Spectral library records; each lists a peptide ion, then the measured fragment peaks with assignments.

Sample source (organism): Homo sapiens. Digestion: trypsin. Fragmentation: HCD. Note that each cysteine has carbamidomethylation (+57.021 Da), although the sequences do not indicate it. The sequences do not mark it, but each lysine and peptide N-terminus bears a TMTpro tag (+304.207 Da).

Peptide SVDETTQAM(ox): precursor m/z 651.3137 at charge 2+
- mz[112.901] = 34
- mz[119.081] = 86
- mz[138.054] = 50
- mz[141.590] = 40
- mz[149.026] = 70
- mz[155.081] = 46
- mz[166.053] = 999 y1
- mz[167.081] = 90
- mz[173.092] = 365 y2-64
- mz[182.092] = 41
- mz[184.108] = 42
- mz[185.092] = 61
- mz[195.076] = 58
- mz[201.954] = 34
- mz[212.103] = 71 int TQ-18
- mz[227.749] = 114
- mz[230.113] = 131 int TQ
- mz[237.090] = 620 y2
- mz[245.077] = 84 int DE
- mz[284.123] = 75
- mz[305.214] = 35 tag ion
- mz[347.138] = 149 y3-18
- mz[348.122] = 86 y3-17
- mz[392.248] = 232 b1
- mz[409.714] = 51
- mz[413.147] = 46
- mz[418.720] = 40
- mz[451.234] = 204
- mz[459.745] = 82
- mz[460.239] = 197
- mz[463.321] = 72 a2
- mz[472.389] = 35
- mz[491.316] = 289 b2
- mz[606.342] = 732 b3
- mz[707.389] = 98 a4
- mz[735.384] = 672 b4
- mz[757.156] = 45
- mz[808.438] = 92 a5
- mz[818.421] = 216 b5-18
- mz[836.431] = 343 b5
- mz[875.446] = 60
- mz[893.449] = 52
- mz[901.464] = 36
- mz[909.481] = 49 a6
- mz[919.464] = 194 b6-18
- mz[937.483] = 130 b6
- mz[954.503] = 87
- mz[1037.550] = 46
Certainty: near certain

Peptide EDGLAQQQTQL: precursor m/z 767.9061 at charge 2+
- mz[110.071] = 33
- mz[119.082] = 98
- mz[146.092] = 105
- mz[175.119] = 67
- mz[183.077] = 33
- mz[185.092] = 35
- mz[195.076] = 109
- mz[197.128] = 83
- mz[200.103] = 112 int AQ
- mz[202.119] = 43 int QT-28
- mz[210.025] = 46
- mz[212.103] = 179 int QT-18
- mz[213.087] = 95
- mz[229.130] = 35 int QQ-28
- mz[230.114] = 289 int QT
- mz[230.171] = 56
- mz[233.183] = 32
- mz[239.114] = 106
- mz[240.098] = 239
- mz[242.150] = 292 y2-18
- mz[243.134] = 222 y2-17
- mz[257.125] = 154 int QQ
- mz[260.160] = 84 y2
- mz[283.129] = 68
- mz[305.216] = 89 tag ion
- mz[311.135] = 45
- mz[322.151] = 63
- mz[323.135] = 144
- mz[340.161] = 101 int QQT-18
- mz[341.145] = 77
- mz[344.182] = 44 y3-17
- mz[351.129] = 39
- mz[358.172] = 38 int QQT
- mz[360.199] = 61
- mz[361.208] = 51 y3
- mz[368.156] = 56
- mz[395.716] = 52
- mz[406.266] = 37 a1
- mz[418.299] = 43
- mz[434.165] = 47
- mz[434.259] = 152 b1
- mz[437.203] = 34
- mz[449.307] = 33
- mz[451.192] = 43
- mz[451.320] = 92
- mz[468.222] = 47
- mz[471.255] = 40 y4-18
- mz[523.777] = 45
- mz[549.286] = 200 b2
- mz[599.316] = 32 y5-18
- mz[606.307] = 440 b3
- mz[691.396] = 367 a4
- mz[719.390] = 999 b4
- mz[732.458] = 37
- mz[735.922] = 40
- mz[762.434] = 86 a5
- mz[772.418] = 32 b5-18
- mz[790.427] = 853 b5
- mz[807.455] = 107
- mz[890.490] = 105 a6
- mz[918.486] = 476 b6
- mz[935.515] = 48
- mz[1046.544] = 188 b7
- mz[1174.606] = 52 b8
Certainty: near certain

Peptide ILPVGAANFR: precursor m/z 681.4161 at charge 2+
- mz[110.071] = 47
- mz[112.087] = 30 Imm-R-17
- mz[120.081] = 66 Imm-F
- mz[158.092] = 61 y1-17
- mz[169.133] = 30
- mz[175.119] = 190 y1
- mz[197.128] = 31
- mz[227.750] = 49
- mz[230.170] = 129
- mz[233.182] = 51
- mz[254.150] = 44 int PVG
- mz[297.192] = 40
- mz[305.160] = 75 y2-17
- mz[305.214] = 175 tag ion
- mz[314.722] = 68
- mz[322.186] = 37 y2
- mz[325.187] = 56 int PVGA
- mz[388.289] = 31
- mz[390.304] = 219 a1
- mz[392.767] = 78
- mz[396.223] = 65 int PVGAA
- mz[418.299] = 425 b1
- mz[419.202] = 75 y3-17
- mz[438.269] = 33
- mz[451.320] = 174
- mz[461.212] = 37
- mz[465.244] = 41
- mz[503.388] = 47 a2
- mz[507.264] = 33 y4
- mz[510.268] = 37 int PVGAAN
- mz[531.383] = 294 b2
- mz[566.343] = 91
- mz[578.306] = 36 y5
- mz[601.271] = 27
- mz[618.297] = 30 y6-17
- mz[635.320] = 78 y6
- mz[657.333] = 43
- mz[663.364] = 26
- mz[706.368] = 50
- mz[727.503] = 62 b4
- mz[734.393] = 29 y7
- mz[784.526] = 75 b5
- mz[814.418] = 143 y8-17
- mz[831.445] = 484 y8
- mz[831.540] = 33
- mz[855.559] = 52 b6
- mz[927.501] = 42 y9-17
- mz[944.529] = 295 y9
- mz[1057.611] = 59
- mz[1129.648] = 51
- mz[1132.650] = 51
- mz[1133.668] = 28
- mz[1183.657] = 107
- mz[1188.675] = 54
- mz[1189.673] = 94
- mz[1199.689] = 203
- mz[1200.683] = 724
- mz[1201.684] = 999
- mz[1204.693] = 277
- mz[1205.695] = 413
- mz[1206.698] = 618
- mz[1228.676] = 30
- mz[1230.688] = 34
- mz[1235.694] = 31
Certainty: near certain

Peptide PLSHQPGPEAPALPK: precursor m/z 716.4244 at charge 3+
- mz[110.071] = 231 Imm-H
- mz[141.102] = 42 int AP-28
- mz[155.081] = 81 int PG
- mz[169.097] = 118 int AP
- mz[201.087] = 28 int EA
- mz[227.102] = 84 int PE
- mz[230.172] = 48
- mz[274.691] = 38 y2(2+)
- mz[282.181] = 42 int PAL
- mz[284.124] = 78 int GPE
- mz[298.140] = 143 int PEA
- mz[305.216] = 78 tag ion
- mz[335.171] = 121
- mz[353.182] = 56
- mz[355.161] = 50 int GPEA
- mz[356.229] = 41
- mz[361.221] = 36 b4-18(2+)
- mz[363.166] = 29
- mz[370.227] = 67 b4(2+)
- mz[378.739] = 153
- mz[381.177] = 139 int PGPE
- mz[388.290] = 36
- mz[420.258] = 38
- mz[424.219] = 71
- mz[434.256] = 266 b5(2+)
- mz[451.322] = 169 y1
- mz[452.214] = 130 int PGPEA
- mz[487.358] = 55 a2
- mz[511.292] = 72 b7(2+)
- mz[515.353] = 136 b2
- mz[547.374] = 30
- mz[548.375] = 999 y2
- mz[564.403] = 30
- mz[574.391] = 33 a3
- mz[584.374] = 73 b3-18
- mz[602.385] = 300 b3
- mz[615.827] = 31 b9-17(2+)
- mz[620.302] = 37
- mz[624.340] = 78 b9(2+)
- mz[634.375] = 29
- mz[640.882] = 32 y10(2+)
- mz[659.858] = 71 b10(2+)
- mz[661.458] = 119 y3
- mz[705.391] = 38
- mz[711.449] = 136 a4
- mz[721.435] = 84 b4-18
- mz[732.495] = 52 y4
- mz[733.386] = 41
- mz[739.444] = 291 b4
- mz[756.471] = 169
- mz[797.437] = 30
- mz[829.548] = 377 y5
- mz[839.508] = 110 a5
- mz[867.502] = 359 b5
- mz[885.536] = 32
- mz[900.586] = 50 y6
- mz[981.557] = 42
- mz[1021.575] = 31 b7
- mz[1270.735] = 44
- mz[1271.732] = 57
- mz[1274.744] = 39
- mz[1275.747] = 45
- mz[1276.750] = 54
- mz[1280.759] = 30 y10
Certainty: near certain